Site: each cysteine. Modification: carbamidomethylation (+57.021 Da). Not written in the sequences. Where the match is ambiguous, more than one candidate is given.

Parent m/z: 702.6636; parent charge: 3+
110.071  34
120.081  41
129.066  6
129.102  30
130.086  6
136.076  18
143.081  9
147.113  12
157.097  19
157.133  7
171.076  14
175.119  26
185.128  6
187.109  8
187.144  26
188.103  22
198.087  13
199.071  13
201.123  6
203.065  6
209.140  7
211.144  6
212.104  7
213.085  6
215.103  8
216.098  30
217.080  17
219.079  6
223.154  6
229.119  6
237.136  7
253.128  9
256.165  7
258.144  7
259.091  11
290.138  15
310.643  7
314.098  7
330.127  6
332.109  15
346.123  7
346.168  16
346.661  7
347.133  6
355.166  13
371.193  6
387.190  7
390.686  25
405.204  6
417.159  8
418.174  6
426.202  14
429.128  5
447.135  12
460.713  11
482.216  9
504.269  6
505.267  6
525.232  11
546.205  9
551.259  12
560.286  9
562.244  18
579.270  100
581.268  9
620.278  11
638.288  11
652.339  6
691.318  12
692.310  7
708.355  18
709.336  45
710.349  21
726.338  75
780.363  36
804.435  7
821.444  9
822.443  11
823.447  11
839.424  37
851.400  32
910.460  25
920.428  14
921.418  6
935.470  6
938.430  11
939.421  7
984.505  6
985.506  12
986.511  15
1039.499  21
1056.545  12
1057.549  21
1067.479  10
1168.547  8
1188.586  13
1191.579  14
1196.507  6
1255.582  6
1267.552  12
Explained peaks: 175.119 (y(1)); 482.216 (y(3)); 579.270 (y(4)); 290.138 (y(4)++); 726.338 (y(5)); 839.424 (y(6)); 910.460 (y(7)); 1039.499 (y(8)); 1168.547 (y(9)); 1255.582 (y(10)); 237.136 (b(2)); 212.104 (b(4)++); 551.259 (b(5)); 638.288 (b(6)); 355.166 (b(7)++); 780.363 (b(8)); 390.686 (b(8)++); 851.400 (b(9)); 426.202 (b(9)++); 938.430 (b(10)); 1067.479 (b(11)); 1196.507 (b(12)); 1267.552 (b(13)); 562.244 (y(4)-NH3); 620.278 (b(6)-H2O); 310.643 (b(6)-H2O++); 691.318 (b(7)-H2O); 920.428 (b(10)-H2O); 460.713 (b(10)-H2O++); 525.232 (b(11)-H2O++); 209.140 (a(2)); 143.081 (int. AA); 157.133 (int. AL-CO); 185.128 (int. AL); 199.071 (int. SE-H2O); 201.123 (int. VE-CO); 217.080 (int. SE); 229.119 (int. VE); 259.091 (int. EE); 330.127 (int. EEA); 346.123 (int. SEE); 417.159 (int. ASEE); 110.071 (Imm-H); 120.081 (Imm-F)
Proposed peptides:
1) HVEGQSAAASEEALFPFCR (confident, 99%)
Chemical formula: C91H136N26O30S
Explained intensity: 55%
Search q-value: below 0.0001
Neutral mass: 2104.969 Da
Stretches of unproven order: H1-V2, E3-G4, F17-C18
Likely co-fragmented peptide: NTMAYIGFVEEK (2+), giving 147.113 (y(1)); 216.098 (b(2)); 418.174 (b(4)); 504.269 (y(4)); 708.355 (y(6)); 821.444 (y(7)); 984.505 (y(8))

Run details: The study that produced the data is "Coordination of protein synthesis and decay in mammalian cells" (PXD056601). The analysed material came from Mus musculus. The study asks how changes in global protein synthesis rates alter protein degradation and dilution rates in mammalian cells. It combines live-cell imaging and modelling with label-free proteomics of mouse fibroblasts (NIH/3T3) and mouse embryonic stem cells (CGR8) treated with cycloheximide or DMSO vehicle. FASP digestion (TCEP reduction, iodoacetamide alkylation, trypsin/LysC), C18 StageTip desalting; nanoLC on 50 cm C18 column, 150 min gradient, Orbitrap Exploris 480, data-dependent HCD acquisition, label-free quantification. For digestion, trypsin was used. Instrument: Orbitrap Exploris 480, HCD.